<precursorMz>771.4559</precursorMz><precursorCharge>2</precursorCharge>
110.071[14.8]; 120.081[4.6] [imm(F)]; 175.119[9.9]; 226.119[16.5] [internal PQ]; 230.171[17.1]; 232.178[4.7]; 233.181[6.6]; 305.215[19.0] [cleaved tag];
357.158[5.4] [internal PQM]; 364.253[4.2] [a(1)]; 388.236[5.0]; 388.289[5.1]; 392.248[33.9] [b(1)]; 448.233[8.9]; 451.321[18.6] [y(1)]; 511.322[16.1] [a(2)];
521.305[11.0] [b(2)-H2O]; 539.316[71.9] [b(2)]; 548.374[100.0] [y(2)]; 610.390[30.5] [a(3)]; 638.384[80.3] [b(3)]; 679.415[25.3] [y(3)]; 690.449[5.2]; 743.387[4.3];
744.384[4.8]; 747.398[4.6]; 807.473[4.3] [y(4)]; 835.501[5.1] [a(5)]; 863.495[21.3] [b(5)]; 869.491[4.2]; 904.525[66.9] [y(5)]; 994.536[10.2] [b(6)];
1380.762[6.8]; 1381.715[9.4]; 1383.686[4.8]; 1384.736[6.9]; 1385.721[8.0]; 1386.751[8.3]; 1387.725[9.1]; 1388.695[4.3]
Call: [TMTpro]-SFVPQMPK[TMTpro]
Confidence: 0.99
PTMs: a TMTpro tag on the N-terminus and a TMTpro tag on K8; Chemical formula: C59[13C]14H118N12[15N]4O17S; Theoretical neutral mass: 1540.8933 Da; Backbone bonds with an ion: 7 of 7; Protein match: Kinesin-like protein KIF13B (KIF13B, Q9NQT8); Position in protein: 1456-1463; Organism: Homo sapiens; Measured neutral mass: 1540.897 Da; Residues the ladder does not order: none

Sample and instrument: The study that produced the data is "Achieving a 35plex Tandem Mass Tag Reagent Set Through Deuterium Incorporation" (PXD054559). The biological material was derived from Homo sapiens. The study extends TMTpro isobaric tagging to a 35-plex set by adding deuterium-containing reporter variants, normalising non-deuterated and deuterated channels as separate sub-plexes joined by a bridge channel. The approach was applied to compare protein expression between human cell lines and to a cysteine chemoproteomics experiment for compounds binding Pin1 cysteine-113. Conditions of this sample: material: cells. Proteolysis: trypsin. Frag. method: HCD.